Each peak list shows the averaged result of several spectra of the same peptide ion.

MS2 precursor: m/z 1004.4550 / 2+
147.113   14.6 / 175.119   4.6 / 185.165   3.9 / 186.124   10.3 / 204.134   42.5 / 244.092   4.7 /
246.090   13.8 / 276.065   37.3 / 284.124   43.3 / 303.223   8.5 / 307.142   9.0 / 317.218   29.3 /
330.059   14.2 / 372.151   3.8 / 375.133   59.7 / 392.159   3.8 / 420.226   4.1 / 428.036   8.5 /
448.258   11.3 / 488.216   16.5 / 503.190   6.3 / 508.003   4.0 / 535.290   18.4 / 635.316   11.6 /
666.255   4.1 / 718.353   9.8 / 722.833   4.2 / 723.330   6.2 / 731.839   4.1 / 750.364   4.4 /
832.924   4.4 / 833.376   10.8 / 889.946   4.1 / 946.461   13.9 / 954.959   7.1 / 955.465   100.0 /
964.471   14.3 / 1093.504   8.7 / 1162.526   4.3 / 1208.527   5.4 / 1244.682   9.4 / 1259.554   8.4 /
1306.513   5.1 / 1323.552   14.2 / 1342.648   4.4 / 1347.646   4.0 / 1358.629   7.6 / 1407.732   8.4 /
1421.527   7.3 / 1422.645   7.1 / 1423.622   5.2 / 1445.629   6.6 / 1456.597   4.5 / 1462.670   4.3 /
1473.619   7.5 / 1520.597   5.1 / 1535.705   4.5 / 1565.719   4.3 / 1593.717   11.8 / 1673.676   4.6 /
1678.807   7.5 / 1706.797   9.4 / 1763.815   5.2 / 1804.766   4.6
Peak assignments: y1 +K 147.113, y2 +G 204.134, y3 +L 317.218, y4 +M 448.258, y5 +S 535.290, y12 1342.648, b2 +MN 246.090, b3 +E 375.133, b4 +Q 503.190, b5 +Y 666.255, b9 1093.504, b12 +S(+79.97)NV 1473.619, b15 +SML 1804.766, y2-H2O 186.124, y12-H3PO4 1244.682, y13-H3PO4 1407.732, y15-H3PO4++ 832.924, y16-H3PO4++ 889.946, b10-H3PO4 1162.526, b12-NH3 1456.597, b13-H3PO4 1462.670, b13-H3PO4++ 731.839, b14-H3PO4 1593.717, b14-H2O 1673.676, b15-H3PO4 1706.797, b16-H3PO4 1763.815, a12 1445.629, precursor-H3PO4++ 955.465, internal-NE 244.092, internal-NEQ 372.151
Possible sequences:
#1 MNEQYSALRS(+79.97)NVSMLGK	good
#2 MNEQYS(+79.97)ALRSNVSMLGK	speculative
Positional isomers that this scan does not fully resolve.
Elemental formula: C80H135N24O30PS2; Theoretical neutral mass: 2006.8955 Da; Intensity explained: 57%; Source protein: Phosphoenolpyruvate carboxylase (ppc, P00864); Protein positions: 1-17; Taxon: Escherichia coli; Order not fixed by the main ion series: M1-N2, S6-R9, S10-V12

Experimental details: organism=Escherichia coli. Acquired with HCD fragmentation.